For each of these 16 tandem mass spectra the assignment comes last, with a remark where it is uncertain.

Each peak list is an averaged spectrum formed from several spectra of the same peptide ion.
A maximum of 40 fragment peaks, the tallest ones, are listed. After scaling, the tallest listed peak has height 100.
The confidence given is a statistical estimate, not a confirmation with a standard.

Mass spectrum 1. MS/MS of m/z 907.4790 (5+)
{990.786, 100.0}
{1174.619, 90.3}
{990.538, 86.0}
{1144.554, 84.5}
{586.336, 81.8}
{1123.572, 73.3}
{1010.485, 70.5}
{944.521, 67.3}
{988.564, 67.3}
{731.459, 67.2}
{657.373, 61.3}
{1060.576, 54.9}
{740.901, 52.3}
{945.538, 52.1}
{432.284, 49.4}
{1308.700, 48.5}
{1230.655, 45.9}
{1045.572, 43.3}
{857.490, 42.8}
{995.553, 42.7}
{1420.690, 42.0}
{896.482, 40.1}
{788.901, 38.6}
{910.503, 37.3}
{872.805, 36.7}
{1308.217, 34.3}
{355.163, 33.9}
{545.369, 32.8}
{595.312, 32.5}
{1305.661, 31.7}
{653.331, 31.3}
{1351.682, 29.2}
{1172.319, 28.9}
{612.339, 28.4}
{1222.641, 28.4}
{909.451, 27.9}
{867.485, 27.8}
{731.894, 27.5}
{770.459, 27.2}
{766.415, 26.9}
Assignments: 432.284 y4; 545.369 y5 +L; 731.459 y6 +W; 945.538 y8 +DV; 1060.576 y9 +D; 1174.619 y10 +N; 1305.661 y11 +M; 653.331 y11^2; 1420.690 y12 +D; 1123.572 y20^2; 612.339 b6; 896.482 b9 +VNA; 995.553 b10 +V; 595.312 b6-NH3
Peptide candidates: {"VGVENLVNAVPQLKDIANVKGEQVVNIGSQDMNDDVWLTLAK": 0.90}
Intensity explained: 35% | Bond coverage: 12 of 41

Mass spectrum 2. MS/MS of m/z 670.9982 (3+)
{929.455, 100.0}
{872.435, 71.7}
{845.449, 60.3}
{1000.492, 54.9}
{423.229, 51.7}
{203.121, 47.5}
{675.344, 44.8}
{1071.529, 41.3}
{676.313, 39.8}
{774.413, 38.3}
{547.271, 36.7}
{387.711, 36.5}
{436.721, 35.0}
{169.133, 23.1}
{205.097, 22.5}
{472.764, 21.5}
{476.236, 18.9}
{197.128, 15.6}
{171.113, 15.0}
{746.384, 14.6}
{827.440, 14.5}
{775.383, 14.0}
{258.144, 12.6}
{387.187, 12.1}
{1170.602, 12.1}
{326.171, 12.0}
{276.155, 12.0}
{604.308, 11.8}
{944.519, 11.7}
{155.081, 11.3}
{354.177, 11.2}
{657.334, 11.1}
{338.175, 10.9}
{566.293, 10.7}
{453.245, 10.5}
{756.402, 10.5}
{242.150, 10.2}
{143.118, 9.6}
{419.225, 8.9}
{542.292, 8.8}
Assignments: 419.225 y4; 566.293 y5 +F; 1000.492 b10; 258.144 y2-NH3
Peptide candidates: {"VTLTGDANLDMNSLFGSQK": 0.60}

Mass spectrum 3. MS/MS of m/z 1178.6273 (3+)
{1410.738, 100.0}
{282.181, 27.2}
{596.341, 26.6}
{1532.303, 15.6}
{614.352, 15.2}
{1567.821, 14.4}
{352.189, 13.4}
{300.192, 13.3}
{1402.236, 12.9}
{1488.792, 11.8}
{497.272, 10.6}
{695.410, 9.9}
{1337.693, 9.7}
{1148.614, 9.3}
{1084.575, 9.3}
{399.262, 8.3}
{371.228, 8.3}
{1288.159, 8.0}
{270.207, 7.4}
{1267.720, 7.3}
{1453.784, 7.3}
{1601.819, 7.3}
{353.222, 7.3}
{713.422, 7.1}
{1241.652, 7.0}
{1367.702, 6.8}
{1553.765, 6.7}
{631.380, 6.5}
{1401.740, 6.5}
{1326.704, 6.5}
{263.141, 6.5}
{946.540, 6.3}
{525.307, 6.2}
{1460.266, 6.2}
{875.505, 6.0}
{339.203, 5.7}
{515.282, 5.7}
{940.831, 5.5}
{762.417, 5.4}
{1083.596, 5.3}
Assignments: 631.380 y6; 762.417 y7 +M; 875.505 y8 +L; 946.540 y9 +A; 1083.596 y10 +H; 1267.720 y12 +IA; 1453.784 y14 +AD; 300.192 b3 +VTV; 399.262 b4 +V; 614.352 b7 +ASG; 713.422 b8 +V; 1402.236 y27-H2O^2; 282.181 b3-H2O; 596.341 b7-H2O; 695.410 b8-H2O; 339.203 int PAGL; 371.228 int TVVA
Peptide candidates: {"VTVVASGVPAGLGEPVFDR(+0.98)LDADIAHALMSINAVK": 0.90}
Intensity explained: 38% | Bond coverage: 11 of 34

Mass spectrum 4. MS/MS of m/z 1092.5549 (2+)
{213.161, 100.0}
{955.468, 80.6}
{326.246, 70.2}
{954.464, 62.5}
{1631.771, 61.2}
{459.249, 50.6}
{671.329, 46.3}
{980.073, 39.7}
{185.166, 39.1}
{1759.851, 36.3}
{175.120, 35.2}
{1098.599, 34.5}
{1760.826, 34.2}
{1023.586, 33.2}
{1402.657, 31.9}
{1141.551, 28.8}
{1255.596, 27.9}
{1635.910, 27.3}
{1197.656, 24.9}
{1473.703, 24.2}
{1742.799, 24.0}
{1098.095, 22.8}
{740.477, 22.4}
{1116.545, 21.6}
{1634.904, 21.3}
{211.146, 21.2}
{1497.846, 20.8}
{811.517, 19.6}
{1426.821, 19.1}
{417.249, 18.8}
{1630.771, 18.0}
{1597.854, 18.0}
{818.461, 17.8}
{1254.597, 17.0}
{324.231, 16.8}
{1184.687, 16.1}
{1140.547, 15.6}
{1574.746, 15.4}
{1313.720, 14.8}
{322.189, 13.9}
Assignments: 175.120 y1 +R; 322.189 y2 +F; 459.249 y3 +H; 671.329 y5 +PD; 954.464 y7 +PW; 1140.547 y8 +W; 1255.596 y9 +N(+0.98); 1402.657 y10 +F; 1473.703 y11 +A; 1574.746 y12 +T; 1631.771 y13 +G; 213.161 b2 +VL; 326.246 b3 +L; 1742.799 y14-NH3; 185.166 a2
Peptide candidates: {"VLLVQGTAFN(+0.98)WPWPDHFR": 0.99}
Intensity explained: 49% | Bond coverage: 13 of 17

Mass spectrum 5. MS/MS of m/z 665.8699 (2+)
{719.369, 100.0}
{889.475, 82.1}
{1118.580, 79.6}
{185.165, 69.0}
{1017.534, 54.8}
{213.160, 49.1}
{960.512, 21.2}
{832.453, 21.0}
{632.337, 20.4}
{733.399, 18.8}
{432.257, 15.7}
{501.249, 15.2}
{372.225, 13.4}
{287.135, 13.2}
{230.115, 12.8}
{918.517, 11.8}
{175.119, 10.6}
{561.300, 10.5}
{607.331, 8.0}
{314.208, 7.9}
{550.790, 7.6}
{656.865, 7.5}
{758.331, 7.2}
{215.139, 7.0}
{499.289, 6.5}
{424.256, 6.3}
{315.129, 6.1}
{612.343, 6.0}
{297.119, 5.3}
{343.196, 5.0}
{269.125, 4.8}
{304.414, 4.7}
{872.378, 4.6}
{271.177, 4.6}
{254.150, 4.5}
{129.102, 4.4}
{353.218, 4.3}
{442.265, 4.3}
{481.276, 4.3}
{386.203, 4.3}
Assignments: 175.119 y1 +R; 432.257 y4 +SGI; 561.300 y5 +E; 632.337 y6 +A; 719.369 y7 +S; 832.453 y8 +I; 889.475 y9 +G; 960.512 y10 +A; 1017.534 y11 +G; 1118.580 y12 +T; 213.160 b2 +VL; 314.208 b3 +T; 442.265 b5 +GA; 499.289 b6 +G; 271.177 y2-NH3; 550.790 y12-H2O^2; 607.331 y13-H2O^2; 353.218 b4-H2O; 424.256 b5-H2O; 481.276 b6-H2O; 185.165 a2; 656.865 parent-H2O^2; 215.139 int LT; 230.115 int TGA; 287.135 int TGAG; 343.196 int LTGA
Peptide candidates: {"VLTGAGISAESGIR": 0.99}
Intensity explained: 85% | Bond coverage: 10 of 13

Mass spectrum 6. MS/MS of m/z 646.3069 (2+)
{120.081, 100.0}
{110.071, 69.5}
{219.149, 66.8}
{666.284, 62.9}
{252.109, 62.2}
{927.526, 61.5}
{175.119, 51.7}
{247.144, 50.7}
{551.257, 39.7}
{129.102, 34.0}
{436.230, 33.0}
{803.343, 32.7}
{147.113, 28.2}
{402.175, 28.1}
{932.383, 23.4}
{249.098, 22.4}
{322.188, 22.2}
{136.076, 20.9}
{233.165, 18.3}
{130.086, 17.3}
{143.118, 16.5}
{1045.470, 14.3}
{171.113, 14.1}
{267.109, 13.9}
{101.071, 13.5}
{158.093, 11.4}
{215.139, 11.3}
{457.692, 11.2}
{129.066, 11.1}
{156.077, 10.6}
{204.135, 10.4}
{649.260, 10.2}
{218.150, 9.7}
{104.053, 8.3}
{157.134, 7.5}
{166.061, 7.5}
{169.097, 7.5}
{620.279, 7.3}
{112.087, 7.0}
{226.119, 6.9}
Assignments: 175.119 y1 +R; 322.188 y2 +F; 436.230 y3 +N; 551.257 y4 +D; 666.284 y5 +N(+0.98); 803.343 y6 +H; 402.175 y6^2; 932.383 y7 +E; 1045.470 y8 +I; 247.144 b2 +VF; 158.093 y1-NH3; 649.260 y5-NH3; 457.692 y7-H2O^2; 219.149 a2; 249.098 int EH-H2O; 267.109 int EH; 110.071 H immonium; 112.087 R-NH3 immonium; 120.081 F immonium
Peptide candidates: {"VFIEHN(+0.98)DNFR": 0.99}
Intensity explained: 64% | Bond coverage: 8 of 9

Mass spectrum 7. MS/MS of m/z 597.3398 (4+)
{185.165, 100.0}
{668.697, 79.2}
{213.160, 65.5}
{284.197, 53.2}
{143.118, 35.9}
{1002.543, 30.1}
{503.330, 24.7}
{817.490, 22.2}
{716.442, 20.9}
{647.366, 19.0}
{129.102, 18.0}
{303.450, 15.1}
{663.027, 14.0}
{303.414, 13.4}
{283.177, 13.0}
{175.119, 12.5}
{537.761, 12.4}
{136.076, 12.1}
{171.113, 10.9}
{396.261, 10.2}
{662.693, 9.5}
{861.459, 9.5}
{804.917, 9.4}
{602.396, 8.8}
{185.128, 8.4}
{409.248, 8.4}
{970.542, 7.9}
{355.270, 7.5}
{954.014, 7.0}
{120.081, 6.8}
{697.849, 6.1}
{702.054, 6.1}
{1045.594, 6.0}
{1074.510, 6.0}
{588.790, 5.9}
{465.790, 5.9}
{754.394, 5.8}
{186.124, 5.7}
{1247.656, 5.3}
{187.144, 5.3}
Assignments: 175.119 y1 +R; 503.330 y4 +TVK; 602.396 y5 +V; 716.442 y6 +N; 817.490 y7 +T; 409.248 y7^2; 465.790 y8^2 +L; 1045.594 y9 +D; 1247.656 y11 +SD; 697.849 y12^2 +M(+15.99); 754.394 y13^2 +L; 804.917 y14^2 +T; 861.459 y15^2 +L; 954.014 y17^2 +GK; 1002.543 y18^2 +P; 668.697 y18^3; 213.160 b2 +VI; 284.197 b3 +A; 970.542 y18-CH4SO^2; 185.165 a2; 143.118 int AV-CO; 171.113 int AV; 185.128 int IA; 186.124 int GK; 283.177 int PGK; 396.261 int PGKL
Peptide candidates: {"VIAVPGKLTLM(+15.99)SDDLTNVTVKR": 0.99}
Intensity explained: 79% | Bond coverage: 16 of 21

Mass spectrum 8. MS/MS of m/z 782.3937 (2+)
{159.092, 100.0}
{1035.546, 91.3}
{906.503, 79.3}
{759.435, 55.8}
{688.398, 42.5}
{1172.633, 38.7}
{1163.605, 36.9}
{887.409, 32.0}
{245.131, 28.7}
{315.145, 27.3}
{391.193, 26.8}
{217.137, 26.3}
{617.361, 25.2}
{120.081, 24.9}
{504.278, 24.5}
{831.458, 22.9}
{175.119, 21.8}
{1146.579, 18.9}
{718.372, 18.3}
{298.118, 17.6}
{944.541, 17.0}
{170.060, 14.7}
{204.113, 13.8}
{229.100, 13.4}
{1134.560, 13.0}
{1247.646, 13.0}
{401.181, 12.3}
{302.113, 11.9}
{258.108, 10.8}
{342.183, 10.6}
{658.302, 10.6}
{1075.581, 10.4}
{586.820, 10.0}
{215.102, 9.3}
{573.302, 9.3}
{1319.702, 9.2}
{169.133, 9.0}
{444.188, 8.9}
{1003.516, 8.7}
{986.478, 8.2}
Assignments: 175.119 y1 +R; 391.193 y3 +SE; 504.278 y4 +L; 617.361 y5 +L; 688.398 y6 +A; 759.435 y7 +A; 906.503 y8 +F; 1035.546 y9 +E; 1163.605 y10 +Q; 215.102 b2 +VD; 401.181 b3 +W; 1146.579 y10-NH3; 573.302 y10-H2O^2; 258.108 int QE; 302.113 int DW; 315.145 int WQ; 444.188 int WQE; 120.081 F immonium; 159.092 W immonium
Peptide candidates: {"VDWQEFAALLSER": 0.99}
Intensity explained: 65% | Bond coverage: 10 of 12

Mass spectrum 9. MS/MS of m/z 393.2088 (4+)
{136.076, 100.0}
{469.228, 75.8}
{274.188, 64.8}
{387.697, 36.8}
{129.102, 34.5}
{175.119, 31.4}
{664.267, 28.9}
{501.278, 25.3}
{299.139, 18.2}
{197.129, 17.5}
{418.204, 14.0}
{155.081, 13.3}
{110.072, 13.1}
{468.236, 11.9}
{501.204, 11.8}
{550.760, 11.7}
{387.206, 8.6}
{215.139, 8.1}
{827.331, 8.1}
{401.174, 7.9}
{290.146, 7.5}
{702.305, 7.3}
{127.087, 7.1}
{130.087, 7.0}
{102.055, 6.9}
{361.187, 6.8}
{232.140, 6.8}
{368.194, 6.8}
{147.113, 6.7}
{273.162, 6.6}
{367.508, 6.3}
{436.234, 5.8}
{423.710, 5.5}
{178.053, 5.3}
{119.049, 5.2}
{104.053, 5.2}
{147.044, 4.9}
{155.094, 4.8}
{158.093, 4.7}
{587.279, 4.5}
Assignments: 175.119 y1 +R; 290.146 y2 +D; 418.204 y3 +Q; 158.093 y1-NH3; 401.174 y3-NH3; 587.279 y5-NH3; 110.072 H immonium
Peptide candidates: {"VKDKWAHTSVQDR": 0.90}
Intensity explained: 13% | Bond coverage: 3 of 12

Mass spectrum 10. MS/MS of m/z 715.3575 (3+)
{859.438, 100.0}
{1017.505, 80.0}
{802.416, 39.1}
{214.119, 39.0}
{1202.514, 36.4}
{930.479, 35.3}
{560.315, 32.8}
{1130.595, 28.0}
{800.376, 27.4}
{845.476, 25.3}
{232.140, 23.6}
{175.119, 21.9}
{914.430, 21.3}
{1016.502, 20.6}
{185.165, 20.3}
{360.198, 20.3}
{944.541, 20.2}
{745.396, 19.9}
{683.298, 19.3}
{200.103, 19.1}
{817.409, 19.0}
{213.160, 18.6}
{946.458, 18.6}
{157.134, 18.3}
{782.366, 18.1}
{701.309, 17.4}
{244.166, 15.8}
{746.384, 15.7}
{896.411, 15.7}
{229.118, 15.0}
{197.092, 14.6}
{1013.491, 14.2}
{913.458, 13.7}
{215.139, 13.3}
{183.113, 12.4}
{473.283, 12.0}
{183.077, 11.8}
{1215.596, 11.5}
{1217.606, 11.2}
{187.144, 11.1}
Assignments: 175.119 y1 +R; 232.140 y2 +G; 360.198 y3 +Q; 473.283 y4 +L; 560.315 y5 +S; 745.396 y7 +GQ; 802.416 y8 +G; 859.438 y9 +G; 930.479 y10 +A; 1017.505 y11 +S; 1130.595 y12 +I; 197.092 b2-H2O; 185.165 int VI-CO; 213.160 int VI
Peptide candidates: {"VN(+0.98)PGGSVSDTVISAGGGQSLQGR": 0.99}
Intensity explained: 49% | Bond coverage: 11 of 22

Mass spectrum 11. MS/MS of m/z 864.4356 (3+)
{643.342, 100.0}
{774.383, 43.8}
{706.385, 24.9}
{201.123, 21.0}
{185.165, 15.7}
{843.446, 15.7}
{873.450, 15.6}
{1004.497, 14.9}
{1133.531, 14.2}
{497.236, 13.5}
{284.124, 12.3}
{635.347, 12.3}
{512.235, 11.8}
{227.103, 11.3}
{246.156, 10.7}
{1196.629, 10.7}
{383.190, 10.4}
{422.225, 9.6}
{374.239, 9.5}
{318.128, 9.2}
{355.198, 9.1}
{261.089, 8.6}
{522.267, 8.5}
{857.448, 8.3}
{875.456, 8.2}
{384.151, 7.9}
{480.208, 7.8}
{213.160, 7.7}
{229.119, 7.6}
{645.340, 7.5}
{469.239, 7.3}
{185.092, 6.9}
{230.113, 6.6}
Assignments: 522.267 y4; 635.347 y5 +I; 706.385 y6 +A; 843.446 y7 +H; 422.225 y7^2; 201.123 b2 +TV
Peptide candidates: {"TVVEIGRVENVMEEYHAIFAER": 0.90}
Intensity explained: 19% | Bond coverage: 5 of 21

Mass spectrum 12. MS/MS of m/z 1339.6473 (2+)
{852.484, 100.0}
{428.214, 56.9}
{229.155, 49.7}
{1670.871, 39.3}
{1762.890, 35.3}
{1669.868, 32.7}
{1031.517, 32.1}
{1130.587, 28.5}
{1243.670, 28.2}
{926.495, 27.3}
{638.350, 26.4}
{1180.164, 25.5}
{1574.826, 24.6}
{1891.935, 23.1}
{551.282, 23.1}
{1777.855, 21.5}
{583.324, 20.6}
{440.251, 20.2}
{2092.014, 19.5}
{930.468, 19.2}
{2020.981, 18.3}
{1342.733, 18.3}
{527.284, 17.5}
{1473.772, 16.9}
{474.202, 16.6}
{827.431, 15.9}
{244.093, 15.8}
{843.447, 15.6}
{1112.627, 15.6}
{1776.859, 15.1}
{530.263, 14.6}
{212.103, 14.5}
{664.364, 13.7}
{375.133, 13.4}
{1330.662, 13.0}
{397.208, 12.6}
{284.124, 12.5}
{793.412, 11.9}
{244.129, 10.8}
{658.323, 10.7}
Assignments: 551.282 y5; 664.364 y6 +I; 793.412 y7 +E; 930.468 y8 +H; 1031.517 y9 +T; 1130.587 y10 +V; 1243.670 y11 +I; 1342.733 y12 +V; 1473.772 y13 +M; 1574.826 y14 +T; 1762.890 y16 +GM; 1891.935 y17 +E; 2020.981 y18 +E; 2092.014 y19 +A; 474.202 b4; 658.323 b6 +LA; 375.133 int MQD; 428.214 int QDLA
Peptide candidates: {"VMQDLAEEGMTMVIVTHEIGFAEK": 0.99}
Intensity explained: 43% | Bond coverage: 15 of 23

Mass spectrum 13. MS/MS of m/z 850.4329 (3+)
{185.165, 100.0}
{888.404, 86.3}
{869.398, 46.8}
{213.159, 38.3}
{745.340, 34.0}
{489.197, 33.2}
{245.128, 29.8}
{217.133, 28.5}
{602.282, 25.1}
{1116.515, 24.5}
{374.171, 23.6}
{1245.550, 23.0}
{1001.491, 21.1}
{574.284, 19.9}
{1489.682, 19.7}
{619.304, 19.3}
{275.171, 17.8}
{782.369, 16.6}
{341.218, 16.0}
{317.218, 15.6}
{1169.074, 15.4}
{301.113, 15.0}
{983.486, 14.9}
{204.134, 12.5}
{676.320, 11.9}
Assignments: 204.134 y2 +GK; 275.171 y3 +A; 619.304 y6 +TNE; 782.369 y7 +Y; 869.398 y8 +S; 1169.074 y22^2; 213.159 b2 +VI; 602.282 y6-NH3; 185.165 a2; 301.113 int DGQ; 341.218 int INL
Peptide candidates: {"VIDGQINLRDAVN(+0.98)GTISYTNEAGK": 0.80, "VIDGQIN(+0.98)LRDAVNGTISYTNEAGK": 0.10}
Too few site-determining ions to place the modification firmly.

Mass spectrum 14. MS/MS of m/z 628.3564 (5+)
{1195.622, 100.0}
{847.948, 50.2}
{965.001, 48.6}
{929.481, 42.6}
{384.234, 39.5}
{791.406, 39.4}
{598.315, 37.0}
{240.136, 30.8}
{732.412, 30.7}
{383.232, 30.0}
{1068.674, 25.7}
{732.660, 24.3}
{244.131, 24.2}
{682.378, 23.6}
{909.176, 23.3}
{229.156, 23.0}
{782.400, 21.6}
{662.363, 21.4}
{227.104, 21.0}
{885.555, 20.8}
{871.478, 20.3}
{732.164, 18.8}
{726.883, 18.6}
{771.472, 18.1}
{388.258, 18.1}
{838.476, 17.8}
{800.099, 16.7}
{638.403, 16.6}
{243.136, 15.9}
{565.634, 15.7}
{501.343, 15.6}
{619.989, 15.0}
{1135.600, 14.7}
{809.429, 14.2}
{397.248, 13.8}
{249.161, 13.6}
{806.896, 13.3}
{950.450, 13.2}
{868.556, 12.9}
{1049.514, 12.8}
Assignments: 388.258 y4; 501.343 y5 +L; 638.403 y6 +H; 838.476 y8 +AE; 1195.622 y11 +PEM; 598.315 y11^2; 662.363 y12^2 +K; 726.883 y13^2 +E; 791.406 y14^2 +E; 847.948 y15^2 +L; 565.634 y15^3; 929.481 y16^2 +Y; 619.989 y16^3; 965.001 y17^2 +A; 1135.600 y20^2 +DLI; 800.099 y21^3 +K; 871.478 y23^3 +TL; 909.176 y24^3 +I; 229.156 y2-NH3; 782.400 y14-H2O^2; 227.104 int PE; 243.136 int LE; 244.131 int KD
Peptide candidates: {"VISIITLKDLIAYLEEKPEMAEHLAAVK": 0.99}
Intensity explained: 64% | Bond coverage: 15 of 27

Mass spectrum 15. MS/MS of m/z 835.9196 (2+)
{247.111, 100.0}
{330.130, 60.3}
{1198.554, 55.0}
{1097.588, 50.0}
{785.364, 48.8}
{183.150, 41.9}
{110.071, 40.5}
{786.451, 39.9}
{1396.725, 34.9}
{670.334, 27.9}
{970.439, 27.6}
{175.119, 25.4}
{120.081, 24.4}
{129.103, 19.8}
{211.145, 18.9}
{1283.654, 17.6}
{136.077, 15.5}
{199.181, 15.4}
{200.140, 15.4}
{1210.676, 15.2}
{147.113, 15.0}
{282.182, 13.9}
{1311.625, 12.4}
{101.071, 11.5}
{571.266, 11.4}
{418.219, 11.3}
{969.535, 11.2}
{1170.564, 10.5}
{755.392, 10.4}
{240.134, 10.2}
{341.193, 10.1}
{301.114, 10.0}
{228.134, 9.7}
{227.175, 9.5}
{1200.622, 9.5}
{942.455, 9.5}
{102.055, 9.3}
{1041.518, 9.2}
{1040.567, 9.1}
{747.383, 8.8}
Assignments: 175.119 y1 +R; 418.219 y3 +GW; 755.392 y6 +SLH; 969.535 y8 +TL; 1040.567 y9 +A; 1097.588 y10 +G; 1210.676 y11 +L; 330.130 b3 +VDD; 110.071 H immonium
Peptide candidates: {"VDDMLGATLSLHGWR": 0.99}
Intensity explained: 26% | Bond coverage: 8 of 14

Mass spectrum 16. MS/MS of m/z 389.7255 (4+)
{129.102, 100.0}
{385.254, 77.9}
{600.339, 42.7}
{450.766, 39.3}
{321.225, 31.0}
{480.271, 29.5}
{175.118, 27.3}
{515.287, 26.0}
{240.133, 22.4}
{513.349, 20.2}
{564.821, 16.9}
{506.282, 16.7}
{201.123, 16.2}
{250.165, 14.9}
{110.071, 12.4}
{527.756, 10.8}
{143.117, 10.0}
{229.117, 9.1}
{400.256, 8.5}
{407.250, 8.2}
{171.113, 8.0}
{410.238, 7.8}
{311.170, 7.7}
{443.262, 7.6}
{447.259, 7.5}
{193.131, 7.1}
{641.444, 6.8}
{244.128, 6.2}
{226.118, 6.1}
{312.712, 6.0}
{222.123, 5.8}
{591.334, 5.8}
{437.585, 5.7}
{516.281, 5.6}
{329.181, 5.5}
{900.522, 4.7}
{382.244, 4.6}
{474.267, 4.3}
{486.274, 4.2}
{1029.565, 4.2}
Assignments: 175.118 y1 +R; 385.254 y3 +PL; 193.131 y3^2; 513.349 y4 +K; 641.444 y5 +K; 321.225 y5^2; 407.250 y7^2 +GD; 900.522 y8 +S; 450.766 y8^2; 1029.565 y9 +E; 515.287 y9^2; 564.821 y10^2 +V; 600.339 y11^2 +A; 443.262 y12^3 +K; 486.274 y13^3 +E; 229.117 b2 +VE; 312.712 y5-NH3^2; 506.282 y9-H2O^2; 591.334 y11-H2O^2; 410.238 b4-H2O; 201.123 a2; 143.117 int AV-CO; 171.113 int AV; 244.128 int DK; 311.170 int EKA-H2O; 329.181 int EKA
Peptide candidates: {"VEKAVESGDKKPLR": 0.99}
Intensity explained: 64% | Bond coverage: 11 of 13

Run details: The sample derives from Escherichia coli. The fragmentation method was HCD.